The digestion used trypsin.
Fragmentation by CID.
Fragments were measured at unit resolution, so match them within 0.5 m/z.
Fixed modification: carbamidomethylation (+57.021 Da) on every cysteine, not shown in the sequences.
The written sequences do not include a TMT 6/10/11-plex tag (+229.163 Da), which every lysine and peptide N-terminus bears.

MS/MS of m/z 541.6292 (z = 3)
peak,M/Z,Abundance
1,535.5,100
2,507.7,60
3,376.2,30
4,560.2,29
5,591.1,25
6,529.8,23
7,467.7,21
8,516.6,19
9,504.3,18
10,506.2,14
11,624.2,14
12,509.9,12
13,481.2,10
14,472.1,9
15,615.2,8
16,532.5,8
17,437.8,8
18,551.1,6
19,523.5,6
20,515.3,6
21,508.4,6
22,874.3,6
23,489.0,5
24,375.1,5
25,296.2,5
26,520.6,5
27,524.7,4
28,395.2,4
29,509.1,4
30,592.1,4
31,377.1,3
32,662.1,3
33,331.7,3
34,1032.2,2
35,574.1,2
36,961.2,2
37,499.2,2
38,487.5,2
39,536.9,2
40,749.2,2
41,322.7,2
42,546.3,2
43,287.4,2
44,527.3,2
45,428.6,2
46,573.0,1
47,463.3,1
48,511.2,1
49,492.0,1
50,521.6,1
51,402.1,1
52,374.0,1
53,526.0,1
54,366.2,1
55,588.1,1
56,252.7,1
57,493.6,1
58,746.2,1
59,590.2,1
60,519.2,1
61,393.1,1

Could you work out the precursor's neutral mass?
1621.866 Da [(m/z − 1.00728) × 3].

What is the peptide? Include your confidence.
QTEGTGASASQK
Confidence in the match: 99%
Also possible: nothing close

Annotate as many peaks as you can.
296.2 -> y3++; 331.7 -> y4++; 375.1 -> y5++; 376.2 -> y1; 377.1 -> y1 13C; 437.8 -> b7++; 472.1 -> b8-H2O++; 504.3 -> y2; 507.7 -> b9-H2O++; 516.6 -> b9++; 535.5 -> parent-H2O+++; 551.1 -> b10-H2O++; 560.2 -> b10++ or a3; 591.1 -> y3; 592.1 -> y3 13C; 615.2 -> b11-H2O++; 624.2 -> b11++ or y11-H2O++; 874.3 -> b7

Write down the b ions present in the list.
b7 and b9.

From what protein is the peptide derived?
Next to BRCA1 gene 1 protein (Nbr1, P97432), residues 527 to 538.